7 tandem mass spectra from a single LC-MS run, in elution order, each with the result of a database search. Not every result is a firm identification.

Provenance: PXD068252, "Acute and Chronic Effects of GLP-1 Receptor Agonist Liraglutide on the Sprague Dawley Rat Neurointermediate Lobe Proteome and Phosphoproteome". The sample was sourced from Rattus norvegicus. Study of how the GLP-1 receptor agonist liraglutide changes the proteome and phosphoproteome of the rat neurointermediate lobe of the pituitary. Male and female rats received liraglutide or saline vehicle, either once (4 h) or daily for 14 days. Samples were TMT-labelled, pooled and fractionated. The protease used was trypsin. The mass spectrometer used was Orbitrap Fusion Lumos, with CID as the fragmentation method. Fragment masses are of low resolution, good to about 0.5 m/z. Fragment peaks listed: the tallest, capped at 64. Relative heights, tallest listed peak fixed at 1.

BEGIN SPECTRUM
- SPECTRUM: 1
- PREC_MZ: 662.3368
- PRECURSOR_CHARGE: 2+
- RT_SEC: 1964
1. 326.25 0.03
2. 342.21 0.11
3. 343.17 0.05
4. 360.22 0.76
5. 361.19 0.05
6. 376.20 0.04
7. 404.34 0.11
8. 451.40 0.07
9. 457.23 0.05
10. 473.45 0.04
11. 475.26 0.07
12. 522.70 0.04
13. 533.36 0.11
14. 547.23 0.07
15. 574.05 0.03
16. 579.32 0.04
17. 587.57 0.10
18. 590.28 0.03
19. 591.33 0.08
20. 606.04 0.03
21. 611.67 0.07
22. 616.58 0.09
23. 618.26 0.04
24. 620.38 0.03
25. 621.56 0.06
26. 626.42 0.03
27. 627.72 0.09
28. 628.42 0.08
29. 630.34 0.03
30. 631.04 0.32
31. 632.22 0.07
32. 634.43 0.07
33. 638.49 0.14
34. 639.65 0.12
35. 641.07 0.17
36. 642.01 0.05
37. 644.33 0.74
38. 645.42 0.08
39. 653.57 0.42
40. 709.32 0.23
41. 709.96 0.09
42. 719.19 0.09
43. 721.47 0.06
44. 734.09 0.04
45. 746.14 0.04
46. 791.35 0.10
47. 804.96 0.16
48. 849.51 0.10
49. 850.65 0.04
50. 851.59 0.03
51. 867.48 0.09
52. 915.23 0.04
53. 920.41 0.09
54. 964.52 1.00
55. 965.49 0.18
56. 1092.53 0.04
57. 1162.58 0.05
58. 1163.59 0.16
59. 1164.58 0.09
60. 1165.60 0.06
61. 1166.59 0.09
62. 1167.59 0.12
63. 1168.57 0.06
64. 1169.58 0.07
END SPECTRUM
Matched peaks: 964.52 -> b6; 360.22 -> y3; 653.57 -> precursor-H2O++; 965.49 -> b6 isotope; 342.21 -> y3-H2O; 404.34 -> b1; 533.36 -> b2; 791.35 -> y7; 849.51 -> b5; 920.41 -> y8; 475.26 -> y4; 721.47 -> b4; 361.19 -> y3 isotope; 457.23 -> y4-H2O; 1092.53 -> b7; 850.65 -> b5 isotope; 590.28 -> b3
Plausible peptides:
- (tmtpro)-VEGMQN(deam)QGR - high, 99%
PTMs: a TMTpro tag on the N-terminus and deamidation on N6
Theoretical neutral mass: 1322.6573 Da
Bonds covered: 7 of 8
From protein: Ribosome-binding protein 1 (Rrbp1, F1M853)
Location: 522-530
Residues whose order the peaks leave open: G8-R9

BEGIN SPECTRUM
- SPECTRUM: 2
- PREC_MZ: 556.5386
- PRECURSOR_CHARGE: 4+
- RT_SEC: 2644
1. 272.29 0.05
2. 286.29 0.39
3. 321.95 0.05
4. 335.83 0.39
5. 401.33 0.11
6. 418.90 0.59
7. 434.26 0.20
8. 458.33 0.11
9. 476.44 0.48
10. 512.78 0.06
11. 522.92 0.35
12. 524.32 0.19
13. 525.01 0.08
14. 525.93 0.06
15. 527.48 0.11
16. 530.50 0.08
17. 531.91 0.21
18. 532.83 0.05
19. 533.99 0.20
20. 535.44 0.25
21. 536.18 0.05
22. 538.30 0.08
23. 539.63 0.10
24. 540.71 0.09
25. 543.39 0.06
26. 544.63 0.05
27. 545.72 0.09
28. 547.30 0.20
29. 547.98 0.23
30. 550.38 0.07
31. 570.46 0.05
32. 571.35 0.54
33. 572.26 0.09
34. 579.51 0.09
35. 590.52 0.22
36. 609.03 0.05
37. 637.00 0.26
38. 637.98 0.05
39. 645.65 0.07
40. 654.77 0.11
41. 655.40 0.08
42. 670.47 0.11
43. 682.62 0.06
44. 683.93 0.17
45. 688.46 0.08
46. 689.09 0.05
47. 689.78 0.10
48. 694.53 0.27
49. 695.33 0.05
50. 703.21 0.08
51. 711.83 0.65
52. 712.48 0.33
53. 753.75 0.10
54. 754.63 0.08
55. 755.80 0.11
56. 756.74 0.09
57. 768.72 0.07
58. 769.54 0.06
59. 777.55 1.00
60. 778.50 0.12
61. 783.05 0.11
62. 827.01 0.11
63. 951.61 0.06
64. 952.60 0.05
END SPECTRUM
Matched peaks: 777.55 -> y10++; 711.83 -> y9++; 418.90 -> y4++; 571.35 -> b2; 476.44 -> y5++; 286.29 -> b2++; 335.83 -> b3++; 522.92 -> b6++; 694.53 -> b9++; 637.00 -> b8++; 590.52 -> y7++; 533.99 -> y6++; 434.26 -> b1; 683.93 -> b12+++; 654.77 -> y8++; 670.47 -> b3; 458.33 -> b5++; 401.33 -> b4++; 827.01 -> y11++; 579.51 -> b7++; 572.26 -> b2 isotope; 543.39 -> a2; 951.61 -> y5; 272.29 -> y2-H2O
Plausible peptides:
- (tmtpro)-EHVMNEIDN(deam)NK(tmtpro)DR - fairly high, 95%
PTMs: a TMTpro tag on the N-terminus, deamidation on N9 and a TMTpro tag on K11
Theoretical neutral mass: 2222.1247 Da
Bonds covered: 10 of 12
From protein: Nucleobindin-2 (Nucb2, Q9JI85)
Location: 299-311
Residues whose order the peaks leave open: N10-D12

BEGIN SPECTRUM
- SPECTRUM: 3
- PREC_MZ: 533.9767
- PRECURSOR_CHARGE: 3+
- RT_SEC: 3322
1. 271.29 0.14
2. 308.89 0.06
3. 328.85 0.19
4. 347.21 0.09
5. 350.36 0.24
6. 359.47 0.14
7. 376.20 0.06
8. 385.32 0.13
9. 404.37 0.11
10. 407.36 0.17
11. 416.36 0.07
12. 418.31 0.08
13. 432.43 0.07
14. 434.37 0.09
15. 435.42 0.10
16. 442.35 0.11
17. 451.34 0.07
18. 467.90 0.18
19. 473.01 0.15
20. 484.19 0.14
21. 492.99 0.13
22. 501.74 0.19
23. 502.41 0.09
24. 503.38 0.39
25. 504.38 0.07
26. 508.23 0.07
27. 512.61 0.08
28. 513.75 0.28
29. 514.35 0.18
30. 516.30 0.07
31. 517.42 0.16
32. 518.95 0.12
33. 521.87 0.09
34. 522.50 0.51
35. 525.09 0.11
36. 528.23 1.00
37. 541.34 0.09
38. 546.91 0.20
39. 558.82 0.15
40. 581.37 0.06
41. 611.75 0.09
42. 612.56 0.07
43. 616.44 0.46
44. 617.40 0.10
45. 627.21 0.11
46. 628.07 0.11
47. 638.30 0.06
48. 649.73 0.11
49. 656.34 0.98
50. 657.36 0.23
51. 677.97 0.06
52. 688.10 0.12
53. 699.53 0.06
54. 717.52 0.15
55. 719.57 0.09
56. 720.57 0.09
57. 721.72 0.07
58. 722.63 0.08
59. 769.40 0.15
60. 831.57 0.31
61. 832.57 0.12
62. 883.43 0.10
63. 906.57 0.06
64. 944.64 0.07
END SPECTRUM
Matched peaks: 528.23 -> precursor-H2O+++; 656.34 -> y6; 616.44 -> b3; 503.38 -> b2; 831.57 -> b5; 657.36 -> y6 isotope; 328.85 -> y6++; 558.82 -> b8++; 769.40 -> y7; 717.52 -> b4; 473.01 -> b6++; 271.29 -> y5++; 385.32 -> y7++; 492.99 -> y9++; 832.57 -> b5 isotope; 404.37 -> b1; 442.35 -> y8++; 617.40 -> b3 isotope; 883.43 -> y8; 347.21 -> y3; 541.34 -> y5; 504.38 -> b2 isotope; 944.64 -> b6; 699.53 -> b4-H2O; 677.97 -> b10++; 638.30 -> y6-H2O
Plausible peptides:
- (tmtpro)-VVITNLN(deam)GHTAR - high, 98%
PTMs: a TMTpro tag on the N-terminus and deamidation on N7
Theoretical neutral mass: 1598.9065 Da
Bonds covered: 10 of 11
From protein: Elongator complex protein 2 (Elp2, Q496Z0)
Location: 49-60
Residues whose order the peaks leave open: A11-R12

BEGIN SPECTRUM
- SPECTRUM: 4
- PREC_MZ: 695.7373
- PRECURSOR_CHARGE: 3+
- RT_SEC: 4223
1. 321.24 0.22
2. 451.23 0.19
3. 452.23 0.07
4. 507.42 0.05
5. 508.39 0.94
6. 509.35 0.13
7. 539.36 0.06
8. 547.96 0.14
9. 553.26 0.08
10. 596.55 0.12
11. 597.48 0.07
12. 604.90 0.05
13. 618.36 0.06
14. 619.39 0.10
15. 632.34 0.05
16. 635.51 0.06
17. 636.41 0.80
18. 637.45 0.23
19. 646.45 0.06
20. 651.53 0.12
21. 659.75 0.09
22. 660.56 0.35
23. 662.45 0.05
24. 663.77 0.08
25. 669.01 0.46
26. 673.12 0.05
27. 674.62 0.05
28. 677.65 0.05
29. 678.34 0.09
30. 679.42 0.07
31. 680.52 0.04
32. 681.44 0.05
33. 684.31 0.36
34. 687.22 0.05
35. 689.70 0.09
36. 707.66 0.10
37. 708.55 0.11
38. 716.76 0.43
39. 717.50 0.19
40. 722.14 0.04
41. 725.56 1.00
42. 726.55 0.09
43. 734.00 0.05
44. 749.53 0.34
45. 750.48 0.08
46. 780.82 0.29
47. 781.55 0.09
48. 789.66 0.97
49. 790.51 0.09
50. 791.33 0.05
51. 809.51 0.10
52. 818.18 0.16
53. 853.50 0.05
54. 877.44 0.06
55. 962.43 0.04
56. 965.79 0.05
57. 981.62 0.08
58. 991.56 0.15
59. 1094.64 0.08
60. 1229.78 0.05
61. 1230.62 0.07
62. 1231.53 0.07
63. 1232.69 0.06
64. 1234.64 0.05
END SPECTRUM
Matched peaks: 725.56 -> b10++; 789.66 -> b11++; 508.39 -> y2; 636.41 -> y3; 669.01 -> b9++; 749.53 -> y4; 637.45 -> y3 isotope; 451.23 -> y1; 818.18 -> b12++ or y12-H2O++; 991.56 -> y6; 547.96 -> b7++; 509.35 -> y2 isotope; 619.39 -> y3-NH3; 689.70 -> precursor-H2O+++; 750.48 -> y4 isotope; 981.62 -> b6; 553.26 -> y7++; 1094.64 -> b7; 452.23 -> y1 isotope; 618.36 -> y3-H2O; 877.44 -> y5; 604.90 -> b8++; 853.50 -> b5
Plausible peptides:
- K(tmtpro)GTDFQLNQLQGK(tmtpro) - medium, 70%
- (tmtpro)-KGTDFQLNQLQGK(tmtpro) - very low, 30%

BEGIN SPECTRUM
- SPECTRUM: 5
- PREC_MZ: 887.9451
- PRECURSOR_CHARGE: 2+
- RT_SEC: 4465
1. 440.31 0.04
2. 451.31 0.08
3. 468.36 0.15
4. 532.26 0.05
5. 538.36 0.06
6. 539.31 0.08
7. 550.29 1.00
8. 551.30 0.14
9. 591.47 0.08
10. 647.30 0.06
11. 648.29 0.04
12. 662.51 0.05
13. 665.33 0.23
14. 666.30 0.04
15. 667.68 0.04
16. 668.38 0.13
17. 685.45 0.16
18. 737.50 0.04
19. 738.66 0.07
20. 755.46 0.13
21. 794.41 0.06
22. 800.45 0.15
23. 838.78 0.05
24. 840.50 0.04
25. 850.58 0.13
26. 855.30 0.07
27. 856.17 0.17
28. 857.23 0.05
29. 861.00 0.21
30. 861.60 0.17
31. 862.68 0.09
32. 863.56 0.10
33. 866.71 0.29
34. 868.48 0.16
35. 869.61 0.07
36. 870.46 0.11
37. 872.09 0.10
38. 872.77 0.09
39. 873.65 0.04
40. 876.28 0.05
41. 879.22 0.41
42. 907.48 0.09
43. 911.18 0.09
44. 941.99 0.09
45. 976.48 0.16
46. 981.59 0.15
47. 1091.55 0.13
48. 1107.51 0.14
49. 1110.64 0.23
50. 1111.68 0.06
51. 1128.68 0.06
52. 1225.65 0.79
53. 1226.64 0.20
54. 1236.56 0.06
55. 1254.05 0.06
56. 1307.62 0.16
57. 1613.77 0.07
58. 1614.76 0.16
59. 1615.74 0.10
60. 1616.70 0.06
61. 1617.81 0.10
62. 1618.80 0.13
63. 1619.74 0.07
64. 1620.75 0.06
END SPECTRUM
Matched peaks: 550.29 -> y6; 1225.65 -> b8; 879.22 -> precursor-H2O++; 1110.64 -> b7; 665.33 -> y7; 1226.64 -> b8 isotope; 868.48 -> b5; 1307.62 -> y13; 981.59 -> b6; 468.36 -> b1; 1107.51 -> y11; 551.30 -> y6 isotope; 850.58 -> b5-H2O; 668.38 -> b3; 755.46 -> b4; 907.48 -> y9; 539.31 -> b2; 869.61 -> b5 isotope; 794.41 -> y8; 1236.56 -> y12; 647.30 -> y7-H2O; 1111.68 -> b7 isotope; 532.26 -> y6-H2O; 840.50 -> a5; 666.30 -> y7 isotope; 440.31 -> a1; 737.50 -> b4-H2O
Plausible peptides:
- (tmtpro)-YAESILEN(deam)GSSSGR - high, 99%
PTMs: a TMTpro tag on the N-terminus and deamidation on N8
Theoretical neutral mass: 1773.8706 Da
Bonds covered: 8 of 13
Residues whose order the peaks leave open: G9-R14

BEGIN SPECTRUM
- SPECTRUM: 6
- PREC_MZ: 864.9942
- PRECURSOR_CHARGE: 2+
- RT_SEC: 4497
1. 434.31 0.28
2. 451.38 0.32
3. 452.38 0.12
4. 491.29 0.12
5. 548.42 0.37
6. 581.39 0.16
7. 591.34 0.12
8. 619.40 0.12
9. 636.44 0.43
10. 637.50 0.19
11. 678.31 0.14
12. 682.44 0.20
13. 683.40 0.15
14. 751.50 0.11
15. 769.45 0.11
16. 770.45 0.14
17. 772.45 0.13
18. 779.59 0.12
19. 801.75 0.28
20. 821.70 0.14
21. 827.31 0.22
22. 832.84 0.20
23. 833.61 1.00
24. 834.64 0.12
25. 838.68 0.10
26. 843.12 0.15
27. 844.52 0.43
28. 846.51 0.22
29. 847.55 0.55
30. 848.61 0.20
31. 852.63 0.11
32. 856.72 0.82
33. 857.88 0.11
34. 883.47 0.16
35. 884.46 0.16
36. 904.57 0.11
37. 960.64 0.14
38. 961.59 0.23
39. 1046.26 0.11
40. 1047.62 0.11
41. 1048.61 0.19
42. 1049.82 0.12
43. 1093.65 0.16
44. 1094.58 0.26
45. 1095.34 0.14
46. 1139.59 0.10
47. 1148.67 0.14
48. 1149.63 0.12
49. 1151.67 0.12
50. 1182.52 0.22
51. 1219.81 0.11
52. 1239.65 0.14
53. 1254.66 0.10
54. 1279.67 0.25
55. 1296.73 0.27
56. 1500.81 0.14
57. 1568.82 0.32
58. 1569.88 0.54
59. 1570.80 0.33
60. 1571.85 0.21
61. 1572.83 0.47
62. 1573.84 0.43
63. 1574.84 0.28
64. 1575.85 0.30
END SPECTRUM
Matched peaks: 636.44 -> y3; 451.38 -> y1; 434.31 -> b1; 846.51 -> y5; 682.44 -> b3; 637.50 -> y3 isotope; 883.47 -> b6; 1093.65 -> b8; 581.39 -> b2; 960.64 -> y7; 1148.67 -> y9; 452.38 -> y1 isotope; 1149.63 -> y9 isotope; 619.40 -> y3-NH3; 1047.62 -> y8; 751.50 -> b4-H2O; 769.45 -> b4
Plausible peptides:
- (tmtpro)-EFTSGGPLGQK(tmtpro) - high, 99%
PTMs: a TMTpro tag on the N-terminus and a TMTpro tag on K11
Theoretical neutral mass: 1727.9703 Da
Bonds covered: 7 of 10
Termini: one end was not made by the enzyme
Residues whose order the peaks leave open: P7-L8, G9-Q10

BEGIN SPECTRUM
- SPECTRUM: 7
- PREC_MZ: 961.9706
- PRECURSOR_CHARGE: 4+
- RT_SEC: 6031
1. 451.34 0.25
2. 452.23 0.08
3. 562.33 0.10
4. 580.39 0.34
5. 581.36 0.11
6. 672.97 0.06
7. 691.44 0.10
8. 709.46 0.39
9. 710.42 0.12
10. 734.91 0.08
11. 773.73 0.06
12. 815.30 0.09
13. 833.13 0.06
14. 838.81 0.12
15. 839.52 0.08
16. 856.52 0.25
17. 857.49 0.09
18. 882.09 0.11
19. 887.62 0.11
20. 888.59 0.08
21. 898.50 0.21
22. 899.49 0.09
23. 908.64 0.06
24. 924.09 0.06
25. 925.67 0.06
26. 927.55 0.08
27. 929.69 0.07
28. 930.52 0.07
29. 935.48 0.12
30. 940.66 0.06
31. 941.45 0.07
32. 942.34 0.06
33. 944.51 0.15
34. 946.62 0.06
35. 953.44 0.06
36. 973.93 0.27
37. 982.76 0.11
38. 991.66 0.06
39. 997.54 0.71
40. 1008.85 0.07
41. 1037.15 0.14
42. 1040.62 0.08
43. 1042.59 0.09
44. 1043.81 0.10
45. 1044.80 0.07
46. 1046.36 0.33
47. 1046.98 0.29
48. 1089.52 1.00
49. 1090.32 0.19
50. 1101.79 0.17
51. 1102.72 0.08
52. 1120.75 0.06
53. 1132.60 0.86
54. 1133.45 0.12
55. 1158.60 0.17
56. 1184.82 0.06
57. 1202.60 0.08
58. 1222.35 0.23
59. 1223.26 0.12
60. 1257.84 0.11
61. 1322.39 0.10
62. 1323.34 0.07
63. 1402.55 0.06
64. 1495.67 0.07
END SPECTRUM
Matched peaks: 1089.52 -> b27+++; 1132.60 -> b28+++; 997.54 -> b25+++; 709.46 -> y3; 580.39 -> y2; 1046.36 -> b26+++; 856.52 -> y4; 451.34 -> y1; 1222.35 -> b20++; 898.50 -> b5; 1101.79 -> b18++; 710.42 -> y3 isotope; 935.48 -> b23+++; 838.81 -> b21+++; 581.36 -> y2 isotope; 887.62 -> b13++; 882.09 -> b22+++; 1257.84 -> b21++; 1322.39 -> b22++; 691.44 -> y3-H2O; 562.33 -> y2-H2O; 1042.59 -> y6; 857.49 -> y4 isotope; 815.30 -> b20+++; 899.49 -> b5 isotope; 927.55 -> y5; 452.23 -> y1 isotope; 1202.60 -> y7; 839.52 -> y4-NH3
Plausible peptides:
- (tmtpro)-HIDIDPNN(deam)AHILDGNAADLQAEC(cam)DAFEEK(tmtpro) - low, 45%
- (tmtpro)-HIDIDPN(deam)NAHILDGNAADLQAEC(cam)DAFEEK(tmtpro) - low, 40%
- (tmtpro)-HIDIDPNNAHILDGN(deam)AADLQAEC(cam)DAFEEK(tmtpro) - very low, 5%
From protein: Glucosamine-6-phosphate isomerase (Gnpda2, F7FL82)
Location: 96-124